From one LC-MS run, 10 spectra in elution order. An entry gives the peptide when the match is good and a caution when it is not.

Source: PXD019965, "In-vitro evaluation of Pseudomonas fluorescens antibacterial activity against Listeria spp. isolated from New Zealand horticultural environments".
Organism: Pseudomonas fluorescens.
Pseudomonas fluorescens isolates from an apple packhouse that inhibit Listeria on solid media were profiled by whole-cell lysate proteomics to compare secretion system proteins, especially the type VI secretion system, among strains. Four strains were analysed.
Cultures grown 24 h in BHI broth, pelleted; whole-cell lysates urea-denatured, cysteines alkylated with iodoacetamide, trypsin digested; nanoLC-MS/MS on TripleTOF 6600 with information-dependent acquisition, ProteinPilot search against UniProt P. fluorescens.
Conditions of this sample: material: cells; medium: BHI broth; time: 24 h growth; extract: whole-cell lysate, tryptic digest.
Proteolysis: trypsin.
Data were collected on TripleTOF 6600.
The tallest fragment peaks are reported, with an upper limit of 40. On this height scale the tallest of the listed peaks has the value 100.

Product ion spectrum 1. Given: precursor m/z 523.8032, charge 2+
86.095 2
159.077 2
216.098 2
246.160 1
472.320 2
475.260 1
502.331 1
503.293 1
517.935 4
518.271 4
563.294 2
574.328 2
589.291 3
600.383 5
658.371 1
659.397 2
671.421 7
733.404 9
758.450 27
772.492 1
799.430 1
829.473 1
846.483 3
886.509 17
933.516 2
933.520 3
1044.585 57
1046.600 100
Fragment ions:
m/z 563.29: y4
m/z 733.40: y6 +GI
m/z 846.48: y7 +L
m/z 933.52: y8 +S
m/z 829.47: y7-NH3
m/z 1046.60: prec
m/z 86.10: imm L/I
ID: ISLGIKQC[+57.0215]K (strong)
Calculated mass: 1045.5954 Da
Probably co-isolated: SAGASAQLIAR [z=2] - b2 159.08, b3 216.10, y5 600.38, y6 671.42, y7 758.45, b9 799.43, y9 886.51

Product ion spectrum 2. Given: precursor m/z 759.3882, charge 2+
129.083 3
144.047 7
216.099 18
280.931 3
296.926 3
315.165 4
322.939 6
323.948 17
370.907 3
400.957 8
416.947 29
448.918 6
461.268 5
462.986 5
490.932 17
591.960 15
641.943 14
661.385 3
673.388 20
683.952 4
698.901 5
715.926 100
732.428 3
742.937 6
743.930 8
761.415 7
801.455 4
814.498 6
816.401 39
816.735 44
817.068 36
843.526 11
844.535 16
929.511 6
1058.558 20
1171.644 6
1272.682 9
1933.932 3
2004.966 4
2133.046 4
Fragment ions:
m/z 673.39: y6
m/z 801.46: y7 +Q
m/z 929.51: y8 +Q
m/z 1058.56: y9 +E
m/z 1171.64: y10 +I
m/z 1272.68: y11 +T
ID: NMTIEQQAAEVRK (strong)
Calculated mass: 1516.7668 Da

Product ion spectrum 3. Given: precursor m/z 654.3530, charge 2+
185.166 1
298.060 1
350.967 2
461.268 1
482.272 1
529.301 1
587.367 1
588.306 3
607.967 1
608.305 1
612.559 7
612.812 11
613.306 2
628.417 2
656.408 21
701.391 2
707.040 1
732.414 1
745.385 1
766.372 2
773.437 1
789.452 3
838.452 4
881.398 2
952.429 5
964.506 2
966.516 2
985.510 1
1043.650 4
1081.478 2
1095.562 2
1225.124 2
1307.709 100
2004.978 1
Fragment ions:
m/z 588.31: y5
m/z 701.39: y6 +I
m/z 838.45: y7 +H
m/z 966.52: y8 +Q
m/z 1095.56: y9 +E
m/z 185.17: a2
m/z 1307.71: prec
ID: VLEQHINDAIR (strong)
Calculated mass: 1306.6993 Da

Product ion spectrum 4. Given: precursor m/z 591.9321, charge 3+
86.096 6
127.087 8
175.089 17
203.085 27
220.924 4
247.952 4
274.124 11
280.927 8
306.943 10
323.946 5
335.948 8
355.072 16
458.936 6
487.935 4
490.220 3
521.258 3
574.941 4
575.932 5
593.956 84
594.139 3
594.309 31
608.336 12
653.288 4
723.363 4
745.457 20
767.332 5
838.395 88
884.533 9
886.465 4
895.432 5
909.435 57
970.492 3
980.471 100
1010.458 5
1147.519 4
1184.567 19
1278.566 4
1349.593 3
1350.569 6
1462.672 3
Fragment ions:
m/z 490.22: y4
m/z 653.29: y5 +Y
m/z 767.33: y6 +N
m/z 895.43: y7 +K
m/z 1010.46: y8 +D
m/z 1147.52: y9 +H
m/z 1278.57: y10 +M
m/z 1349.59: y11 +A
m/z 1462.67: y12 +I
m/z 86.10: imm L/I
ID: [-17.0265]-QAEIAMHDKNYDEAR (weak); else [-17.0265]-QAELAMHDKNYDEAR (weak)

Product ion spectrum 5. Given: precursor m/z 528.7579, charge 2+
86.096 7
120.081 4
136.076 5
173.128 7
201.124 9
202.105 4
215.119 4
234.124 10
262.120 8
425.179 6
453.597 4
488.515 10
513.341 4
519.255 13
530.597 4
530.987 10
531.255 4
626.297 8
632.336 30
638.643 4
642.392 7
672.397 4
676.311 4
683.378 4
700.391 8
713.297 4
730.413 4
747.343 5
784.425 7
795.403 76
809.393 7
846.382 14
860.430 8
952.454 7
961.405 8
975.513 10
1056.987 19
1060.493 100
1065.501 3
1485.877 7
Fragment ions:
m/z 519.26: y4
m/z 632.34: y5 +L
m/z 795.40: y6 +Y
m/z 262.12: b2 +NF
m/z 425.18: b3 +Y
m/z 234.12: a2
m/z 86.10: imm L/I
m/z 120.08: imm F
m/z 136.08: imm Y
ID: NFYLTNER (strong)
Calculated mass: 1055.5036 Da

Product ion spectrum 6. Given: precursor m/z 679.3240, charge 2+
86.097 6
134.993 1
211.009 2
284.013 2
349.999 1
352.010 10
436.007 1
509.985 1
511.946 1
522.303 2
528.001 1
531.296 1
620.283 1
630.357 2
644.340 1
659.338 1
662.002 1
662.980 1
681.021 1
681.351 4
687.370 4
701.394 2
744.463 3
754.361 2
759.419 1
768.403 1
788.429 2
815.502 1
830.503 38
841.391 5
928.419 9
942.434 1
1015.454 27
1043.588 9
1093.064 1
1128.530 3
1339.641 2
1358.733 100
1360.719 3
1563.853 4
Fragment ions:
m/z 754.36: y6
m/z 841.39: y7 +S
m/z 928.42: y8 +S
m/z 1015.45: y9 +S
m/z 1128.53: y10 +L
m/z 86.10: imm L/I
ID: AGTLSSSMEVYGR (strong)
Calculated mass: 1356.6344 Da

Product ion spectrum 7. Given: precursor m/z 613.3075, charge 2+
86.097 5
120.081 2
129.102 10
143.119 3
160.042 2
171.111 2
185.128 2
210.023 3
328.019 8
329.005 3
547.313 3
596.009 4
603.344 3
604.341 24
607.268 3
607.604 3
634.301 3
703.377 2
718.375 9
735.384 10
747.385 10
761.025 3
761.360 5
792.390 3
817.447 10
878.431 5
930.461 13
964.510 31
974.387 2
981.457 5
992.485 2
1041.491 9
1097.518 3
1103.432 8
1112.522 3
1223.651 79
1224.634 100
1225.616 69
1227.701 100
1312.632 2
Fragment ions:
m/z 634.30: y6
m/z 747.39: y7 +L
m/z 878.43: y8 +M
m/z 1041.49: y9 +Y
m/z 1112.52: y10 +A
m/z 185.13: b2 +LA
m/z 129.10: y1-H2O
m/z 1225.62: prec
m/z 86.10: imm L/I
ID: LAYMLEDSGVK (strong)
Calculated mass: 1224.6060 Da

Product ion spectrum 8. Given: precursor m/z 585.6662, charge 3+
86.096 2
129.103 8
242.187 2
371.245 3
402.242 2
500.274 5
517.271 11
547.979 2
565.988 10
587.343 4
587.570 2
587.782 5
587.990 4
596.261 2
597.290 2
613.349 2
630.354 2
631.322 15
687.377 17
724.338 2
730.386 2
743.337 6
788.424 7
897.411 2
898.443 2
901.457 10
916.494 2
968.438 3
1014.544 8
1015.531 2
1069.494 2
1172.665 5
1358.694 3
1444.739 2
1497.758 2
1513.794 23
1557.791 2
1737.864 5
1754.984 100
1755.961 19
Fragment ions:
m/z 371.25: y3 +VPR
m/z 631.32: y5 +ME
m/z 730.39: y6 +V
m/z 901.46: y8 +GN
m/z 1014.54: y9 +L
m/z 1513.79: y13
m/z 242.19: b2 +LK
m/z 500.27: b4 +EE
m/z 613.35: b5 +L
m/z 1754.98: prec
m/z 86.10: imm L/I
ID: LKEELKLGNVMEVPR (very strong)
Calculated mass: 1753.9760 Da; Source protein: Large ribosomal subunit protein uL5 (rplE, A0A0D0SEY4); Residues: 16-30

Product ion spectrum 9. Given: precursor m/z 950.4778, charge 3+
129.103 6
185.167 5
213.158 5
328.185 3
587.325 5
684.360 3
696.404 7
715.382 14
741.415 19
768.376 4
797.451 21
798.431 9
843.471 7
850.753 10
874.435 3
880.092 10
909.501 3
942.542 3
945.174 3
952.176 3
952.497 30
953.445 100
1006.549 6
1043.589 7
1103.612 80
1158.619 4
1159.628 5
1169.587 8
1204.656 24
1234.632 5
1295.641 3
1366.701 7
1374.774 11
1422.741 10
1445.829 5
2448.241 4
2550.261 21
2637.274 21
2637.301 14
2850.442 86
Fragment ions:
m/z 587.33: y6
m/z 715.38: y7 +Q
m/z 843.47: y8 +K
m/z 942.54: y9 +V
m/z 1043.59: y10 +T
m/z 1158.62: y11 +D
m/z 1422.74: y13 +TY
m/z 1169.59: y22++
m/z 2550.26: y24 +PD
m/z 850.75: y24+++
m/z 2637.27: y25 +S
m/z 213.16: b2 +VL
m/z 1366.70: y26-H2O++
m/z 185.17: a2
m/z 1159.63: y11 isotope
ID: VLSPDGNSTEGEKITYDTVKQVANAGR (strong)
Calculated mass: 2848.4203 Da; Source protein: Lipopolysaccharide export system protein LptA (lptA, A0A5E6S5N8); Residues: 127-153

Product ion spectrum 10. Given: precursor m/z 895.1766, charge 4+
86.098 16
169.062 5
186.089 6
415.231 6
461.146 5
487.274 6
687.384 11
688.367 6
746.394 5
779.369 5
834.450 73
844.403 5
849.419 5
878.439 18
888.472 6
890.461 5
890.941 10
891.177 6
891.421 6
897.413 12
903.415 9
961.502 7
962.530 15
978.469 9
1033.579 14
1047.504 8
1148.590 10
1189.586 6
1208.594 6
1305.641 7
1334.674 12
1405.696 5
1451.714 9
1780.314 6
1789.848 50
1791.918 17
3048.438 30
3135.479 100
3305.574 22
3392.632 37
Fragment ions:
m/z 687.38: y7
m/z 834.45: y8 +F
m/z 962.53: y9 +K
m/z 1033.58: y10 +A
m/z 1148.59: y11 +D
m/z 1334.67: y13 +DA
m/z 1405.70: y14 +A
m/z 978.47: y27+++
m/z 3048.44: y28 +D
m/z 3135.48: y29 +S
m/z 3305.57: y31 +GL
m/z 3392.63: y32 +S
m/z 186.09: b2 +AN
m/z 1208.59: y23-H2O++
m/z 169.06: b2-NH3
m/z 86.10: imm L/I
ID: ANSGLSDEEIQQMIRDAEANADADAKFAELAGAR (strong)
Calculated mass: 3576.6751 Da; Source protein: Chaperone protein DnaK (dnaK, C3K275); Residues: 503-536